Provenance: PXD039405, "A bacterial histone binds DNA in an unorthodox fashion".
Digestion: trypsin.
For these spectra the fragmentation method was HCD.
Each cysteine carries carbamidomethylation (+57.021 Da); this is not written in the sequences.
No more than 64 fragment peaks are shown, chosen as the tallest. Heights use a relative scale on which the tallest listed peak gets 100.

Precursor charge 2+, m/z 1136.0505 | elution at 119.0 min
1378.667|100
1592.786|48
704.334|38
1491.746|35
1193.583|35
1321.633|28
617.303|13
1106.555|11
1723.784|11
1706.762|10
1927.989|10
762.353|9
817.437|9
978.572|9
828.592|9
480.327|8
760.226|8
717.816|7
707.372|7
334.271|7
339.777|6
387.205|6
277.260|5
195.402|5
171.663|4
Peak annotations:
| m/z | ion |
|---|---|
| 617.303 | y6 |
| 704.334 | y7 +S |
| 1106.555 | y11 |
| 1193.583 | y12 +S |
| 1321.633 | y13 +Q |
| 1378.667 | y14 +G |
| 1491.746 | y15 +L |
| 1592.786 | y16 +T |
| 762.353 | b7-H2O |
Peptide call: VGLDYMTLGQSSTTLSGGEAQR
Estimated confidence: 0.90
PTMs: none; Calculated monoisotopic mass: 2270.0849 Da; Error: +0.7 ppm; Share of listed intensity explained: 73%; Measured neutral mass: 2270.086 Da; Residues the ladder does not order: V1-M6, S12-L15, G17-R22